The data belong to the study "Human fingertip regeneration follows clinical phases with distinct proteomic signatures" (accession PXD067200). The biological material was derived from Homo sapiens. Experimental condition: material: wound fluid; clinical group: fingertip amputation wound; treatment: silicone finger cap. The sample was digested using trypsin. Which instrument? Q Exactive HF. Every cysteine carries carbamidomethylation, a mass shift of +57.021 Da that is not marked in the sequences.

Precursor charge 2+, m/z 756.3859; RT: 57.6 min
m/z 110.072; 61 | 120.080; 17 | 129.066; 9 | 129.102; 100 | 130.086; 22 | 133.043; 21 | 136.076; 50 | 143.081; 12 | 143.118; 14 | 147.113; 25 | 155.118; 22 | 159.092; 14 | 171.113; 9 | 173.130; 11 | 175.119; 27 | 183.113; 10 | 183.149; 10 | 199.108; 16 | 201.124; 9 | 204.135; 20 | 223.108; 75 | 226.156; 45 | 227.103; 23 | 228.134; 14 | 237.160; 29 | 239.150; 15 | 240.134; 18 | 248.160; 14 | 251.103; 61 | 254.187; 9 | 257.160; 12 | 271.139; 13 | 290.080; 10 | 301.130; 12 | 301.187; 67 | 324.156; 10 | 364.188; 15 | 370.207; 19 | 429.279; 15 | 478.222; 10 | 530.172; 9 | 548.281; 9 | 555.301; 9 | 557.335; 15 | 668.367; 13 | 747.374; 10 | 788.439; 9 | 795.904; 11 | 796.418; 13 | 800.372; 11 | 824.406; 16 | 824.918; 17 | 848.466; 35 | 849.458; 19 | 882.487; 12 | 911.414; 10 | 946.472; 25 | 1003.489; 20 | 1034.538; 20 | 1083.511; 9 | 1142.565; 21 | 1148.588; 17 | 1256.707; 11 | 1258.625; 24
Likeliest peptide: SYLNWYQQKPGK, confident
Formula: C71H102N18O19 | Calculated mass: 1510.7569 Da | Precursor mass error: +0.3 ppm | Backbone bonds with an ion: 9 of 11 | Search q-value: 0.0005 | Species: Homo sapiens | Measured neutral mass: 1510.757 Da | Termini: one end was not made by the enzyme | Stretches of unproven order: S1-Y2, Y6-Q7
Identified fragments: 129.102 (y1-H2O); 130.086 (y1-NH3); 136.076 (immonium Y); 147.113 (y1); 159.092 (immonium W); 204.135 (y2); 223.108 (a2); 251.103 (b2); 301.187 (y3); 364.188 (b3); 429.279 (y4); 478.222 (b4); 548.281 (YQQK internal); 557.335 (y5); 668.367 (y6-NH3); 747.374 (precursor-H2O++); 848.466 (y7); 1034.538 (y8); 1148.588 (y9)